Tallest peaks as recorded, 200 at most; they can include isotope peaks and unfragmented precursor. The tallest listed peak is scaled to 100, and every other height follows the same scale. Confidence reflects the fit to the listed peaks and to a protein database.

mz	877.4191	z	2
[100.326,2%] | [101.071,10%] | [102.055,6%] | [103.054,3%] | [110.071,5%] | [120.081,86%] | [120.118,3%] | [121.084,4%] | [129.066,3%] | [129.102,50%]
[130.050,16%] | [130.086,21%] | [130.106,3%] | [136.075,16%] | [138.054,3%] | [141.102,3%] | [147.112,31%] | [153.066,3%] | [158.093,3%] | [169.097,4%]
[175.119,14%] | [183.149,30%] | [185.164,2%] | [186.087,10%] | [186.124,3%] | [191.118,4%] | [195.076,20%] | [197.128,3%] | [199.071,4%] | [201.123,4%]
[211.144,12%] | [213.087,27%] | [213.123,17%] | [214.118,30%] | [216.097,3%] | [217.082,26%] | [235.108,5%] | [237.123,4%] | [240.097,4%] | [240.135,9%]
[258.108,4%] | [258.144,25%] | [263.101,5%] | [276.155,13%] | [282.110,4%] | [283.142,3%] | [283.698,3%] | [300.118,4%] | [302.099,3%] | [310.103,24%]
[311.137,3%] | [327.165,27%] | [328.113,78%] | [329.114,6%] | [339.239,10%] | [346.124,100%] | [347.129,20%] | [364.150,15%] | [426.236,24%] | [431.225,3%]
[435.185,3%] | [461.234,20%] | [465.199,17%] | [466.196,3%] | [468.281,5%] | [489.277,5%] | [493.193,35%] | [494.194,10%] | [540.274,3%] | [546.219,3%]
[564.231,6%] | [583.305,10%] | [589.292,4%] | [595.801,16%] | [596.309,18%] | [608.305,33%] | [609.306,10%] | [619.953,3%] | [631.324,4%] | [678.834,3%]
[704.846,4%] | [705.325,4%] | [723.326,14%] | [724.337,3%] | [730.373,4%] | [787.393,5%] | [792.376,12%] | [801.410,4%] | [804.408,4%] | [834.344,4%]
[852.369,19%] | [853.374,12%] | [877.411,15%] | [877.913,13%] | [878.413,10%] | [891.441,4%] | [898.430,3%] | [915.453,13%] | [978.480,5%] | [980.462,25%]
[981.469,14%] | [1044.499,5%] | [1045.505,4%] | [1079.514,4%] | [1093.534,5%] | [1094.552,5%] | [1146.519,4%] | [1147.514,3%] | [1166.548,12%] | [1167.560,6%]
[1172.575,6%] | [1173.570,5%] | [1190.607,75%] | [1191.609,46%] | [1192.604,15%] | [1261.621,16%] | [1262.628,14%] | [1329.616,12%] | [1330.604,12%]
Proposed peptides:
1) [Acetyl]-STDFAPIKEDFGQEK [99%]
Chemical formula: C78H116N18O28 | Share of listed intensity explained: 74% | Bonds covered: 12 of 14 | From protein: Microtubule-associated protein 1B (MAP1B, P46821) | Protein positions: 1462-1476 | Order not shown by the fragments: T2-D3, G12-Q13
Ion assignments:
mz,ion
147.112,y1
276.155,y2
461.234,y4
608.305,y5
723.326,y6
852.369,y7
980.462,y8
1093.534,y9
1190.607,y10
595.801,y10²⁺
1261.621,y11
631.324,y11²⁺
704.846,y12²⁺
130.050,b1
346.124,b3
493.193,b4
564.231,b5
1146.519,b10
129.102,y1-H2O
130.086,y1-NH3
258.144,y2-H2O
705.325,y6-H2O
834.344,y7-H2O
1172.575,y10-H2O
213.087,b2-H2O
328.113,b3-H2O
546.219,b5-H2O
102.055,a1
465.199,a4
877.411,parent²⁺
141.102,AP-CO internal
158.093,GQ-CO internal
169.097,AP internal
183.149,PI-CO internal
186.087,GQ internal
199.071,TD-H2O internal
211.144,PI internal
217.082,TD internal
235.108,DF-CO internal
240.097,QE-H2O internal
258.108,QE internal
263.101,DF internal
339.239,PIK internal
364.150,TDF internal
435.185,TDFA internal
468.281,PIKE internal
583.305,PIKED internal
730.373,PIKEDF internal
101.071,Q immonium
120.081,F immonium
121.084,F immonium M+1
130.106,y1-H2O M+1
329.114,b3-H2O M+1
347.129,b3 M+1
494.194,b4 M+1
609.306,y5 M+1
853.374,y7 M+1
877.913,parent²⁺ M+1
878.413,parent²⁺ M+2
981.469,y8 M+1
1147.514,b10 M+1
1173.570,y10-H2O M+1
1191.609,y10 M+1
1192.604,y10 M+2
1262.628,y11 M+1

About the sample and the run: Taxonomy: Homo sapiens. Experimental condition: run type: fraction series; material: post-mortem brain tissue; clinical group: dementia; fraction: ERLIC fraction 11. Enzyme: trypsin. Acquired with HCD fragmentation.